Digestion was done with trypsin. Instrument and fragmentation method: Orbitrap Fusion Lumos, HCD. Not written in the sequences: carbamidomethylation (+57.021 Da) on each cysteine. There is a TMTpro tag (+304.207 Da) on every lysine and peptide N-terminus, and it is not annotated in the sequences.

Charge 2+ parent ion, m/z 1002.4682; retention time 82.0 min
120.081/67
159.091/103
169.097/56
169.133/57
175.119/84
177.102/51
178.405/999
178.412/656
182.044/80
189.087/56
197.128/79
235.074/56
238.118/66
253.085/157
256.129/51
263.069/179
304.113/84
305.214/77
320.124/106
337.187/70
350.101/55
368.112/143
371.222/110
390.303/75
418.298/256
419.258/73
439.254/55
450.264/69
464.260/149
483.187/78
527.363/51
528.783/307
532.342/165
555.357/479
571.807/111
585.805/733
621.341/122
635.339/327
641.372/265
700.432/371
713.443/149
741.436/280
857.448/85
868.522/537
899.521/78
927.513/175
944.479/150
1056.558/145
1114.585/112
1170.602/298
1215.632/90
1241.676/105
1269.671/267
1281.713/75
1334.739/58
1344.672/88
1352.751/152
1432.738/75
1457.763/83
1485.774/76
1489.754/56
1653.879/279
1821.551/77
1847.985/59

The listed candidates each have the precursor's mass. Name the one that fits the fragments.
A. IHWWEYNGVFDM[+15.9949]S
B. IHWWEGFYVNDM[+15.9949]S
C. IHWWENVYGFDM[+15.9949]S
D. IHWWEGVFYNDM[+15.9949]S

Result: C, IHWWENVYGFDM[+15.9949]S. b and y ion matches: 8 for A, 7 for B, 13 for C and 7 for D.

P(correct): 99%
Annotation: 253.085 y_2, 368.112 y_3, 418.298 b_1, 555.357 b_2, 741.436 b_3, 927.513 b_4, 1056.558 b_5, 1170.602 b_6, 585.805 b_6^2+, 1269.671 b_7, 635.339 b_7^2+, 1432.738 b_8, 1489.754 b_9, 189.087 y_2-CH4SO, 235.074 y_2-H2O, 304.113 y_3-CH4SO, 350.101 y_3-H2O, 390.303 a_1, 527.363 a_2, 713.443 a_3, 899.521 a_4, 1241.676 a_7, 320.124 GFD internal, 483.187 YGFD internal, 120.081 immonium F, 159.091 immonium W, 305.214 cleaved tag